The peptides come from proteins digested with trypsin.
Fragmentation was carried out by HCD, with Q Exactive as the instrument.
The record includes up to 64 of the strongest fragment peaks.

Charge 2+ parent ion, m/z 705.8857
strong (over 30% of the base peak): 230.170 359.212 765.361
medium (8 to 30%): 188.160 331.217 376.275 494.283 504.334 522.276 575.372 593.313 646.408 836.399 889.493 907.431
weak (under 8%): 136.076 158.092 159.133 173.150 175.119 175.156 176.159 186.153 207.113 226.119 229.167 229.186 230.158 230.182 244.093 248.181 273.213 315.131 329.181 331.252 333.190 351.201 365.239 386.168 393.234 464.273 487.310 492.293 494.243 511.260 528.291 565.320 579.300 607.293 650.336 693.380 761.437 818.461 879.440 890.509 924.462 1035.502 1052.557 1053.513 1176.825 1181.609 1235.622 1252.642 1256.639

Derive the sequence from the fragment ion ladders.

Precursor m/z 705.8857 at 2+ works out to 1409.757 Da neutral mass.

Reading the y ions from the C-terminus, with water plus a proton (19.018) as the start:
y1 376.275: +357.257 = K(+229.16)
y2 504.334: +128.059 = Q
y3 575.372: +71.038 = A
y4 646.408: +71.036 = A
y5 761.437: +115.029 = D
y6 818.461: +57.024 = G
y7 889.493: +71.032 = A
y8 1052.557: +163.064 = Y
Intact peptide (MH+) less the final y ion: 358.21 = E with the terminal +229.16

Start at 1.007 (a proton) and follow the b series from the N-terminus:
b1 359.212: +358.205 = E with the terminal +229.16
b2 522.276: +163.064 = Y
b3 593.313: +71.037 = A
b4 650.336: +57.023 = G
b5 765.361: +115.025 = D
b6 836.399: +71.038 = A
b7 907.431: +71.032 = A
b8 1035.502: +128.071 = Q
Delta mass, final b ion to full peptide (MH+ minus water): 357.25 = K(+229.16)

The peptide (+229.16)-EYAGDAAQK(+229.16) is the match, with a theoretical mass of 1409.756 Da.

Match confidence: very high
Fragment matches: {"tag ion": 230.170, "b1": 359.212, "b5": 765.361, "y1": 376.275, "a1": 331.217, "b2": 522.276, "y4": 646.408, "y2": 504.334, "b6": 836.399, "b3": 593.313, "y3": 575.372, "a2": 494.283, "y7": 889.493, "b7": 907.431, "y6": 818.461, "y8": 1052.557, "b4": 650.336, "b8": 1035.502, "a3": 565.320, "y2-NH3": 487.310, "immonium Y": 136.076, "int. AGD": 244.093, "y5": 761.437, "int. AGDA": 315.131, "int. DAAQ": 386.168, "a7": 879.440}